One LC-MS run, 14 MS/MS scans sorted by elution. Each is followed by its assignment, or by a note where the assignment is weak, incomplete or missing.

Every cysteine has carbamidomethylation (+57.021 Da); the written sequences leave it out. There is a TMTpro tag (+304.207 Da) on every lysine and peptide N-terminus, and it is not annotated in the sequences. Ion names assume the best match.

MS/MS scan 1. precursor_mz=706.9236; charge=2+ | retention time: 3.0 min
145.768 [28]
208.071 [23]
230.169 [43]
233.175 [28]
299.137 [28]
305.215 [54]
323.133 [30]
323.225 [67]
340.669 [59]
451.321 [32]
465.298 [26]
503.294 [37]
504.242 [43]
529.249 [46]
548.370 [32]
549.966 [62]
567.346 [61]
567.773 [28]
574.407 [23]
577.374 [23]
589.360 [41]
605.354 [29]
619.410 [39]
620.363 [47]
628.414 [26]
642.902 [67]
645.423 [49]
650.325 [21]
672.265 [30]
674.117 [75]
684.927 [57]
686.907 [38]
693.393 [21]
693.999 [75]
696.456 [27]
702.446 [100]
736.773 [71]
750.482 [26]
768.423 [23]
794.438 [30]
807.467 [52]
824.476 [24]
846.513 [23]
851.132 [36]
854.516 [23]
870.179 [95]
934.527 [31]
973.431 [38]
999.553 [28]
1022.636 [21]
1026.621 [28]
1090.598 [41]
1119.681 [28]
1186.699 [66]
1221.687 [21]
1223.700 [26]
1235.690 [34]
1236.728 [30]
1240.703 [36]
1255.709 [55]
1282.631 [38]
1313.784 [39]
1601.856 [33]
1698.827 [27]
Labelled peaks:
- y(1), 451.321
- y(2), 548.370
- y(3), 645.423
- y(4), 702.446
- y(6), 846.513
- b(2), 567.346
- b(5), 768.423
- b(4)-H2O, 693.393
- cleaved tag, 305.215
Ranked matches:
  YVGSGPPK - moderate

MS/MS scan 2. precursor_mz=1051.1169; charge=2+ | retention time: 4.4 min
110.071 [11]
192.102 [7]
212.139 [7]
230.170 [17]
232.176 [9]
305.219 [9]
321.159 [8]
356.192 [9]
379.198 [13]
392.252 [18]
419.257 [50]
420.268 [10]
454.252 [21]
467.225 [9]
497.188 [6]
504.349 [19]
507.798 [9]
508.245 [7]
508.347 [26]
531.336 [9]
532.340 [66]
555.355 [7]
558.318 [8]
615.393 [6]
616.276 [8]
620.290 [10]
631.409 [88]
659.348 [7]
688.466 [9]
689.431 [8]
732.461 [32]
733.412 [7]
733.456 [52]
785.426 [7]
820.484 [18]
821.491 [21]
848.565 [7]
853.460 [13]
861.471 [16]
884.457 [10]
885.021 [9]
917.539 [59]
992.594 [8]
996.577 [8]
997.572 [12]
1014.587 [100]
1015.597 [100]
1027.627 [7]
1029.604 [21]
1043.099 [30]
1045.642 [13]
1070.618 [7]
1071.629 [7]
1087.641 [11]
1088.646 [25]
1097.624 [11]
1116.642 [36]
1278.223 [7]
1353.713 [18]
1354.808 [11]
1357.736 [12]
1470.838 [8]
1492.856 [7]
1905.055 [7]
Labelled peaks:
- y(2), 508.347
- y(5), 820.484
- y(6), 917.539
- y(7), 1014.587
- y(7)(2+), 507.798
- y(8)(2+), 558.318
- y(11), 1470.838
- b(1), 419.257
- b(2), 532.340
- b(3), 631.409
- b(4), 732.461
- b(7), 1087.641
- b(11)(2+), 733.412
- y(7)-H2O, 996.577
- y(7)-NH3, 997.572
- y(8)-H2O, 1097.624
- b(7)-NH3, 1070.618
- a(2), 504.349
- internal-TPR[Deamidated], 356.192
- internal-PPPS, 379.198
- internal-PPSQG, 467.225
- y(7) 13C, 1015.597
- b(7)-NH3 13C, 1071.629
Ranked matches:
  NIVTPR[Deamidated]TPPPSQGK - strong
PTMs: citrullination on R6 | Theoretical neutral mass: 2100.2188 Da | Explained intensity: 56%

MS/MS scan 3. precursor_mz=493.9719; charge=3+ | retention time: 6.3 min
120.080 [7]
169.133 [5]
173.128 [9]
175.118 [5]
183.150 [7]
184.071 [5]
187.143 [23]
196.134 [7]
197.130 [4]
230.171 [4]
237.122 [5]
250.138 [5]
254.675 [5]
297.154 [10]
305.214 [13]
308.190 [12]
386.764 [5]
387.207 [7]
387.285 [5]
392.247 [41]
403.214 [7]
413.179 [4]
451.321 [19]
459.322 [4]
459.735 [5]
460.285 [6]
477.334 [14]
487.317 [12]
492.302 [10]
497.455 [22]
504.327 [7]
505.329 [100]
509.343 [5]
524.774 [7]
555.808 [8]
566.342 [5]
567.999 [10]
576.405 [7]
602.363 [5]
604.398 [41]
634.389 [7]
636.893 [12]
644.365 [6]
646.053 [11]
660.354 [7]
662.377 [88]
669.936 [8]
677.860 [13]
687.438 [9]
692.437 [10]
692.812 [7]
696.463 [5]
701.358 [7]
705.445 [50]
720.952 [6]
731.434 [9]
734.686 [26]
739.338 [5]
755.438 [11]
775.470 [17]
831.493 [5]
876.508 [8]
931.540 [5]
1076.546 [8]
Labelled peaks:
- y(1), 451.321
- y(2)(2+), 254.675
- y(4), 662.377
- y(6), 876.508
- b(1), 392.247
- b(2), 505.329
- b(3), 604.398
- b(4), 705.445
- y(4)-H2O, 644.365
- b(2)-H2O, 487.317
- b(4)-H2O, 687.438
- a(2), 477.334
- a(3), 576.405
- cleaved tag, 305.214
Ranked matches:
  SIVTLD[Dehydrated]GGK - strong
PTMs: dehydration on D6 | Theoretical neutral mass: 1478.8954 Da | Explained intensity: 50%

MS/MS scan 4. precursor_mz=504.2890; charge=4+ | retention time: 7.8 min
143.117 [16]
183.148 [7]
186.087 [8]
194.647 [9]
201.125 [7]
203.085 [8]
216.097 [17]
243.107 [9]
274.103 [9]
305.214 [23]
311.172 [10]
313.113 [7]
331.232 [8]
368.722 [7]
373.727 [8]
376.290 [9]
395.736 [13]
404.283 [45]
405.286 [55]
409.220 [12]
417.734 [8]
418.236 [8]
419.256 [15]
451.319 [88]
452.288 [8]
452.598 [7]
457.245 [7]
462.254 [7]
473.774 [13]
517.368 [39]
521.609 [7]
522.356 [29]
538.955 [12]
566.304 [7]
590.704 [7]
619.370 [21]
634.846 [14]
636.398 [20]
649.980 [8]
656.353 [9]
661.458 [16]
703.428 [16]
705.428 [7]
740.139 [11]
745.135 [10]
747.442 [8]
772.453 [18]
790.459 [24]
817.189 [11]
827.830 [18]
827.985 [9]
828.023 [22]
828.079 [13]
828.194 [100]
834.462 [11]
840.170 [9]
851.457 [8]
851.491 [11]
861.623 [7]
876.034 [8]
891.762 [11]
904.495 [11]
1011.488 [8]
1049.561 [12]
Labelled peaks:
- y(1), 451.319
- y(2), 522.356
- y(3), 636.398
- y(5), 851.491
- b(1), 404.283
- b(2), 517.368
- b(4), 703.428
- b(5), 790.459
- b(8), 1049.561
- y(3)-NH3, 619.370
- y(5)-NH3, 834.462
- y(5)-NH3(2+), 417.734
- b(5)-H2O, 772.453
- a(1), 376.290
- internal-GES, 274.103
- cleaved tag, 305.214
- y(5)-NH3(2+) 13C, 418.236
Ranked matches:
  VLGESMAGISQNAK as its M+1 isotope - very strong
PTMs: only the fixed ones | Theoretical neutral mass: 2012.1222 Da | Explained intensity: 39%

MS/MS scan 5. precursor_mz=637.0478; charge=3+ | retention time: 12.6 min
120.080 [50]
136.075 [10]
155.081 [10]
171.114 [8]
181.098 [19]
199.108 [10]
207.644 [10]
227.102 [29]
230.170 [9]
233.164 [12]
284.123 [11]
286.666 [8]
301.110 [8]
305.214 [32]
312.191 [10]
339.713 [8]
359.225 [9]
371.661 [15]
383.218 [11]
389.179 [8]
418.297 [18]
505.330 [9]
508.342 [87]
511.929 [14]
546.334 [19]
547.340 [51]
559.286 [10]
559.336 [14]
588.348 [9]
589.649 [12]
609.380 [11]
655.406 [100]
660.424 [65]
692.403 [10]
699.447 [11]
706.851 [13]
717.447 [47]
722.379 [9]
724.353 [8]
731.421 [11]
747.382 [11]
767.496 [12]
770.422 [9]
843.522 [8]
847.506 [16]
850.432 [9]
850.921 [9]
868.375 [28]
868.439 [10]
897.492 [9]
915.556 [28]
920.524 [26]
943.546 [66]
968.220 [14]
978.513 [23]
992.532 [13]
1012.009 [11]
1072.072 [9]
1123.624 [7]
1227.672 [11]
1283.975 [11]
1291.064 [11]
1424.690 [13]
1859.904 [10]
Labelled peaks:
- y(2), 508.342
- y(3), 655.406
- b(1), 418.297
- b(2), 547.340
- b(3), 660.424
- b(4), 717.447
- b(6), 943.546
- b(4)-H2O, 699.447
- b(8)-H2O, 1123.624
- internal-GP, 155.081
- internal-IG, 171.114
- internal-PT-H2O, 181.098
- internal-PT, 199.108
- internal-PE, 227.102
- internal-GPE, 284.123
- internal-PTL, 312.191
- Imm-F, 120.080
- cleaved tag, 305.214
Ranked matches:
  IEIGPEPTLFGK - very strong
PTMs: only the fixed ones | Theoretical neutral mass: 1908.1217 Da | Explained intensity: 53%

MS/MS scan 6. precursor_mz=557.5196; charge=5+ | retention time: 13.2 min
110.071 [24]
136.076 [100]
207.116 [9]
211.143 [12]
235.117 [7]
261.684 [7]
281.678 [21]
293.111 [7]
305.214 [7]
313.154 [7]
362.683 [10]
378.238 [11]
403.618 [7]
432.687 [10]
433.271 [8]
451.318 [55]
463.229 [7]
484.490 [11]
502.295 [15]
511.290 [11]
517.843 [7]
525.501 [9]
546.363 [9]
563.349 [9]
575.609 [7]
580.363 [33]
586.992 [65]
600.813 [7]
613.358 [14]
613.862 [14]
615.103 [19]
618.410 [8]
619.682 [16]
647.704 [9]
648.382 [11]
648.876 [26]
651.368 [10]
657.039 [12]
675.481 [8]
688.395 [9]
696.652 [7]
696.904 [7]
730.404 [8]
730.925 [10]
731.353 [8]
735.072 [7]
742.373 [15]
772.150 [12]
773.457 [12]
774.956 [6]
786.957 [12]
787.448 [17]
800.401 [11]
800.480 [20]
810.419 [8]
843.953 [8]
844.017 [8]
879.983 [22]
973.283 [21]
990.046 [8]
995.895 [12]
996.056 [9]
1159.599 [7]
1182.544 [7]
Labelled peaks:
- y(1), 451.318
- y(2), 580.363
- b(3), 618.410
- b(4)(2+), 378.238
- b(8)(2+), 613.358
- b(9)(2+), 648.876
- b(13)(2+), 879.983
- b(13)(3+), 586.992
- b(15)(3+), 657.039
- b(17)(3+), 735.072
- y(2)-H2O(2+), 281.678
- b(10)-H2O(2+), 688.395
- internal-PL, 211.143
- internal-PH, 235.117
- internal-YE, 293.111
- internal-PHLD, 463.229
- Imm-H, 110.071
- Imm-Y, 136.076
- cleaved tag, 305.214
- b(8)(2+) 13C, 613.862
Ranked matches:
  VTIHLEDLAPHLDPLAYEK as its M+1 isotope - moderate

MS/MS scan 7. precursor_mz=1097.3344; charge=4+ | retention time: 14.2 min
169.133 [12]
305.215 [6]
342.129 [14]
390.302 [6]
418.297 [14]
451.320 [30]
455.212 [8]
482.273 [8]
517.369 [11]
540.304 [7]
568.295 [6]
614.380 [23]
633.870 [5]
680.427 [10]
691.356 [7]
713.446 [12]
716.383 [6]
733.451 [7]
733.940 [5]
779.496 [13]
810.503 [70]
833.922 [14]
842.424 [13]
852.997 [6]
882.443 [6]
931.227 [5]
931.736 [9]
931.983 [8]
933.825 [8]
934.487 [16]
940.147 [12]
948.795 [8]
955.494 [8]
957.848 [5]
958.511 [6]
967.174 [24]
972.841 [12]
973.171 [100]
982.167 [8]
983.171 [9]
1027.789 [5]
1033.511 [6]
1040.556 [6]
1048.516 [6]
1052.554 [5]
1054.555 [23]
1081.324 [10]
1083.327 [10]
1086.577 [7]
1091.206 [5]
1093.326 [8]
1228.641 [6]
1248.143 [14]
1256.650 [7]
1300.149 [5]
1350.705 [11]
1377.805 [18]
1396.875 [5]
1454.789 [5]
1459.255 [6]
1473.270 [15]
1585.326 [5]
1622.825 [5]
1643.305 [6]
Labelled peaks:
- y(1), 451.320
- y(2), 614.380
- y(3), 713.446
- y(4), 810.503
- y(9), 1377.805
- b(1), 418.297
- b(2), 517.369
- b(3), 680.427
- b(4), 779.496
- b(6), 1054.555
- b(17)(2+), 1256.650
- b(17)-NH3(2+), 1248.143
- a(1), 390.302
- internal-PED, 342.129
- internal-PEDL, 455.212
- internal-PEDLL, 568.295
- cleaved tag, 305.215
Ranked matches:
  LVYVCDPVLGDKWDGEGSM[Oxidation]YVPEDLLPVYK as its M+1 isotope - strong
PTMs: oxidation on M19 | Theoretical neutral mass: 4384.2833 Da | Explained intensity: 38%

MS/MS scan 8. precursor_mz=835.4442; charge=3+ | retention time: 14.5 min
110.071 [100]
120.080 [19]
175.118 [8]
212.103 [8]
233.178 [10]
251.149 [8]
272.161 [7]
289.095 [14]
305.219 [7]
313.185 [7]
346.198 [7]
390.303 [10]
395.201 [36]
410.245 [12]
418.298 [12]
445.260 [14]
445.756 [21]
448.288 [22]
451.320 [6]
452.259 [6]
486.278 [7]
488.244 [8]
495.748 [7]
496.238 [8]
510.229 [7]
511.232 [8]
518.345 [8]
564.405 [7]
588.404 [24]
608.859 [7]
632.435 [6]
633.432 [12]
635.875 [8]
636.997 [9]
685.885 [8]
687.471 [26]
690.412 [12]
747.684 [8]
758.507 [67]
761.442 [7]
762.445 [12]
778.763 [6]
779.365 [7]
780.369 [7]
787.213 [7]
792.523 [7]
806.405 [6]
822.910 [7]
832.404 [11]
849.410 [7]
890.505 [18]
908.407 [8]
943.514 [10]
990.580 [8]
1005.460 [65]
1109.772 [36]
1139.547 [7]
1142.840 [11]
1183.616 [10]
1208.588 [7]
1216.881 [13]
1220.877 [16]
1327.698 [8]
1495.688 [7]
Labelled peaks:
- y(1), 175.118
- y(3), 395.201
- y(4), 510.229
- y(7), 779.365
- y(8), 908.407
- y(9), 1005.460
- b(1), 418.298
- b(3), 588.404
- b(4), 687.471
- b(5), 758.507
- b(6)(2+), 448.288
- b(9)(2+), 635.875
- a(1), 390.303
- internal-HL, 251.149
- internal-PETPA, 496.238
- Imm-H, 110.071
- Imm-F, 120.080
- y(4) 13C, 511.232
- y(7) 13C, 780.369
Ranked matches:
  LLGVAHLFDLDPETPAN[Deamidated]GYR as its M+1 isotope - very weak

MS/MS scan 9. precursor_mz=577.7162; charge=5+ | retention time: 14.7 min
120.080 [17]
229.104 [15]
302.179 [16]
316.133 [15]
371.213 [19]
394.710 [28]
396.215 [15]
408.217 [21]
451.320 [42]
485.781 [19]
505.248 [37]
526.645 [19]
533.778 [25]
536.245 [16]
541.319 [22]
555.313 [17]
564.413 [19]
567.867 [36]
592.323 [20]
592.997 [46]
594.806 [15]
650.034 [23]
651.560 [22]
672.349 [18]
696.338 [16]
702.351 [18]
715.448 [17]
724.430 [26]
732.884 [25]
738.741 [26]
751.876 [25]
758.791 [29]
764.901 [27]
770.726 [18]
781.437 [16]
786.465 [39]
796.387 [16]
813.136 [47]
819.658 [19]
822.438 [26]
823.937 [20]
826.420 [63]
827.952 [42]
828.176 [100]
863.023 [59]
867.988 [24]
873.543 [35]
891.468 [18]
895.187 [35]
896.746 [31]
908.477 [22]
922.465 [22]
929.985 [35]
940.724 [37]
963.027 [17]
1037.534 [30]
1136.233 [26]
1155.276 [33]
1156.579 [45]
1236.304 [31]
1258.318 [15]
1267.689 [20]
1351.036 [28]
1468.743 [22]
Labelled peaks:
- y(1), 451.320
- y(5), 873.543
- b(3), 592.323
- b(9), 1156.579
- Imm-F, 120.080
Ranked matches:
  GTEAAGAM[Oxidation]FLEAIPMSIPPEVK as its M+1 isotope - weak

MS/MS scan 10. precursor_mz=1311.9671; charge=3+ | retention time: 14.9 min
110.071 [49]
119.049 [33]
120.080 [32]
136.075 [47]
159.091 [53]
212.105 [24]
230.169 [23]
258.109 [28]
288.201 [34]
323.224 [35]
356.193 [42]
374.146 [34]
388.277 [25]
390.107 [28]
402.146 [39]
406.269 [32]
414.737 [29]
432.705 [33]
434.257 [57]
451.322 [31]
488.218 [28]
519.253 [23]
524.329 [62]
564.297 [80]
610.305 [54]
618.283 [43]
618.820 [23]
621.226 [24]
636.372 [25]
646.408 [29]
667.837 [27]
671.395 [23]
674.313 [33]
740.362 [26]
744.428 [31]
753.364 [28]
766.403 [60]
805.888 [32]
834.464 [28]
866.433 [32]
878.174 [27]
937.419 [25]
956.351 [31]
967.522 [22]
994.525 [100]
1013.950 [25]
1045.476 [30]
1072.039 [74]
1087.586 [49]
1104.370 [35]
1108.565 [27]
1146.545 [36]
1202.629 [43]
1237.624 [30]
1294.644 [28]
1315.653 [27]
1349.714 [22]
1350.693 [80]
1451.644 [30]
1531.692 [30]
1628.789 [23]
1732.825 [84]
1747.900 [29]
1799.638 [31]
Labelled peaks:
- y(2), 288.201
- y(4), 524.329
- y(5), 671.395
- b(1), 434.257
- b(4), 766.403
- b(6), 994.525
- b(7), 1108.565
- b(9), 1349.714
- y(13)-NH3, 1531.692
- a(1), 406.269
- internal-INQ, 356.193
- internal-VNC, 374.146
- internal-DCN, 390.107
- internal-NQLY, 519.253
- Imm-H, 110.071
- Imm-F, 120.080
- Imm-Y, 136.075
- Imm-W, 159.091
Ranked matches:
  EANFDINQLYDCNWVVVNCSTPGNFFHVLR as its M+1 isotope - strong
PTMs: only the fixed ones | Theoretical neutral mass: 3931.8735 Da | Explained intensity: 32%

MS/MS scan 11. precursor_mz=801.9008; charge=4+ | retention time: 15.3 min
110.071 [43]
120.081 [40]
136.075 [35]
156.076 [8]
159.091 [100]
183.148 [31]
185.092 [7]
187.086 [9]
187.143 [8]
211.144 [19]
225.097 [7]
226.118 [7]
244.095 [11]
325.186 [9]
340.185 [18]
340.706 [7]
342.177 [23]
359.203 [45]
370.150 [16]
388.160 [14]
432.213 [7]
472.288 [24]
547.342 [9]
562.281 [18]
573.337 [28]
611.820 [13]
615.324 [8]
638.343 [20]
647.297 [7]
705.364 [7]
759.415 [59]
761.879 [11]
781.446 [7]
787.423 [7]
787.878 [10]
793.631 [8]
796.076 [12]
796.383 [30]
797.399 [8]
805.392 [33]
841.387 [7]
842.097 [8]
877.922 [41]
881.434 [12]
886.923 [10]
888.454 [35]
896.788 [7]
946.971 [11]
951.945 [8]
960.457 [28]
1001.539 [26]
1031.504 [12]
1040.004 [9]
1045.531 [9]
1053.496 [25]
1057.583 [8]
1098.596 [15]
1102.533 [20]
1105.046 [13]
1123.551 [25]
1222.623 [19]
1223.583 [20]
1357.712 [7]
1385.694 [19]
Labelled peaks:
- y(3), 359.203
- y(4), 472.288
- y(5), 573.337
- y(6), 759.415
- y(7), 888.454
- y(8), 1001.539
- y(9), 1098.596
- b(3), 638.343
- b(5), 881.434
- b(7), 1123.551
- b(8), 1222.623
- b(9), 1385.694
- b(10)(2+), 761.879
- b(11)(2+), 805.392
- b(12)(2+), 886.923
- b(13)(2+), 960.457
- b(14)(2+), 1053.496
- y(3)-NH3, 342.177
- b(11)-H2O(2+), 796.383
- b(12)-H2O(2+), 877.922
- b(13)-NH3(2+), 951.945
- precursor-NH3(4+), 797.399
- internal-PL-CO, 183.148
- internal-PS, 185.092
- internal-PL, 211.144
- internal-HS, 225.097
- internal-PLE, 340.185
- internal-YHS-H2O, 370.150
- internal-YHS, 388.160
- Imm-H, 110.071
- Imm-F, 120.081
- Imm-Y, 136.075
- Imm-W, 159.091
Ranked matches:
  FGEENIEVYHSYFWPLEWTIPSR as its M+1 isotope - very strong
PTMs: only the fixed ones | Theoretical neutral mass: 3202.5725 Da | Explained intensity: 74%

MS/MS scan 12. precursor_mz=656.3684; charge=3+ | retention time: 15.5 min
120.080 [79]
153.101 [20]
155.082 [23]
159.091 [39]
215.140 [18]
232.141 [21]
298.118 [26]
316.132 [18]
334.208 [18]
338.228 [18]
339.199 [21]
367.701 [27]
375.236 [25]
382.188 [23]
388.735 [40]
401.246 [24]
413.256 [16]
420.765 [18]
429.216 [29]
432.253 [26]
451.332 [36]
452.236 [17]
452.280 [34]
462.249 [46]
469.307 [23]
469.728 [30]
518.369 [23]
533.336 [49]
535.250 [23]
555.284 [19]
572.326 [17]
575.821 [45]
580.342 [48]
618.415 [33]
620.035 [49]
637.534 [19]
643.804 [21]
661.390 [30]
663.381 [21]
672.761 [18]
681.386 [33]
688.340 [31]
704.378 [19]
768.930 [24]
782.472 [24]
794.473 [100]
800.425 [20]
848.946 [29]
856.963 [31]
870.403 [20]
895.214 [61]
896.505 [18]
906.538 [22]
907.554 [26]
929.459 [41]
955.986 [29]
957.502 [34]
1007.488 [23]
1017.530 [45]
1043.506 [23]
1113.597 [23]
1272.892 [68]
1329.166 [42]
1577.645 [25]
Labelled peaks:
- y(2), 232.141
- y(4), 432.253
- y(6), 704.378
- b(1), 452.280
- b(2), 580.342
- b(3), 681.386
- b(4), 794.473
- b(5), 907.554
- y(5)-NH3, 572.326
- y(7)-NH3, 800.425
- y(8)-NH3, 929.459
- y(9)-NH3, 1043.506
- b(3)-H2O, 663.381
- Imm-F, 120.080
Ranked matches:
  FQTLLNELDR[Deamidated]SLGR - very weak
  FQTLLN[Deamidated]ELDRSLGR - very weak

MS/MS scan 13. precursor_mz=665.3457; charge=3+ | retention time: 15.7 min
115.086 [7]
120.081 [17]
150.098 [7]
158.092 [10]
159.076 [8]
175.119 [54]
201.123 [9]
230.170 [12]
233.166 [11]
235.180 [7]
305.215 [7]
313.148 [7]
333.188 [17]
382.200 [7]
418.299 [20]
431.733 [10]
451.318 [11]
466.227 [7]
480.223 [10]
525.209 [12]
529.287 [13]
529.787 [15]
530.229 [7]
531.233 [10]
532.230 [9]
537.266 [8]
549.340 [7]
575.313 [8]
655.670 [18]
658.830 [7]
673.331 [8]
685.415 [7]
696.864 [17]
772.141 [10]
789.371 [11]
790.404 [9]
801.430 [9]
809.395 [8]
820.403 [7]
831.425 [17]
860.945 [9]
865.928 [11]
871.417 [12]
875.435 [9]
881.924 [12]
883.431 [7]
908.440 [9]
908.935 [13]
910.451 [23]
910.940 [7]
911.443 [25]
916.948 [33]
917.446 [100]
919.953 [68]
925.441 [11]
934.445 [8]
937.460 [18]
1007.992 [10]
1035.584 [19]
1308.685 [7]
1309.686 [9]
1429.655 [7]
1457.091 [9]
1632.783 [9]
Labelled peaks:
- y(1), 175.119
- y(3), 333.188
- y(5), 575.313
- y(9), 1035.584
- b(1), 418.299
- b(2), 549.340
- y(1)-NH3, 158.092
- b(5)-H2O, 790.404
- Imm-F, 120.081
- cleaved tag, 305.215
Ranked matches:
  LMDGSEIFSLLESAR with a sodium ion in place of a proton (+21.982 Da) (unlocalised) - weak

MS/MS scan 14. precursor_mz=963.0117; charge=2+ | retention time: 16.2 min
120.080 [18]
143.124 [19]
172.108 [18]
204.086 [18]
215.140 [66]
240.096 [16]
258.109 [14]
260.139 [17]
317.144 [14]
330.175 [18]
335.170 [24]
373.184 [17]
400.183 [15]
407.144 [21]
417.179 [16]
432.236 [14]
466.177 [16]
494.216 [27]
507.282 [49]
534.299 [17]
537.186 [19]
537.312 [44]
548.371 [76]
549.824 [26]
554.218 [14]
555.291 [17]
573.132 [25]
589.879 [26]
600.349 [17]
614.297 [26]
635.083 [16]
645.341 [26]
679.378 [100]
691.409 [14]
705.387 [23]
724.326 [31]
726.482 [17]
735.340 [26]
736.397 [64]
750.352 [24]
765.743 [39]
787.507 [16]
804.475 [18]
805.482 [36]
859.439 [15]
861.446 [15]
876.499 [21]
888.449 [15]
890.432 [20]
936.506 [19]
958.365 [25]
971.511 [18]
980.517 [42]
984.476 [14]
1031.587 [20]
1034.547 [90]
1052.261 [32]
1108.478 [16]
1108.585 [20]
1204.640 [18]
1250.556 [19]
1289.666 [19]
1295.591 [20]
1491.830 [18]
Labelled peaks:
- y(2), 215.140
- b(4), 679.378
- b(5), 736.397
- b(7), 980.517
- b(8), 1108.585
- Imm-F, 120.080
Ranked matches:
  GSMVGPFQEAAFALPV - weak

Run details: The sample originates from Homo sapiens. Sample details: run type: fraction series; material: spinal cord tissue; extract: high-pH reversed-phase peptide fraction; fraction: 06. Proteolytic enzyme: trypsin. Mass spectrometer Orbitrap Astral, fragmentation HCD.